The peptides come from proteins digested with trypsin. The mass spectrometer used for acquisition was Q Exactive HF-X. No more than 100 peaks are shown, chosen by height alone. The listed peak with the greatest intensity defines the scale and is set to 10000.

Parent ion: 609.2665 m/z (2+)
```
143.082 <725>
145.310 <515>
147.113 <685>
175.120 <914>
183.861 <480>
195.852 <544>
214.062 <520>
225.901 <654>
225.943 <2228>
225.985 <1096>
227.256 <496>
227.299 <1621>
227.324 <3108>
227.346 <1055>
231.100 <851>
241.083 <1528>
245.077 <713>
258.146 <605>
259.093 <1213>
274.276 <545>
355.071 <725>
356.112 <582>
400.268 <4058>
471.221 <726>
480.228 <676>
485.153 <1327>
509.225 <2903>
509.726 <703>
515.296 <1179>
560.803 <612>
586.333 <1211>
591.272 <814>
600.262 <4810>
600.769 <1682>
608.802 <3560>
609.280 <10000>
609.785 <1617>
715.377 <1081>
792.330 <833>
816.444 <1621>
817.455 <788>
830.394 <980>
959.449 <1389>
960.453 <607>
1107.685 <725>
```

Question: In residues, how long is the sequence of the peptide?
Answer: It contains 10 residues.

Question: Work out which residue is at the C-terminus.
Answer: Arginine, i.e. R.

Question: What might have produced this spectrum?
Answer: EEEDEADPKR
Assignment confidence: very high, 99%
Other contenders: nothing close

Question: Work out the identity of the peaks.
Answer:
- y1, 175.120
- a2, 231.100
- b2-H2O, 241.083
- internal ED, 245.077
- b2, 259.093
- y3, 400.268
- y8-H2O^2+, 471.221
- y8^2+, 480.228
- b4-H2O, 485.153
- y4, 515.296
- y5, 586.333
- p-H2O^2+, 600.262
- p-H2O^2+ iso1, 600.769
- y6, 715.377
- y8, 959.449
- y8 iso1, 960.453

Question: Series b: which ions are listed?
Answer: b2.

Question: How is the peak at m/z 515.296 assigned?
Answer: m/z 515.296 corresponds to y4, i.e. the last 4 residues (DPKR), charge 1+.

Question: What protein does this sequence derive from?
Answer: Parathymosin (PTMS, P20962), residues 84 to 93.

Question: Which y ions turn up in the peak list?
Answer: y1, y3, y4, y5, y6 and y8.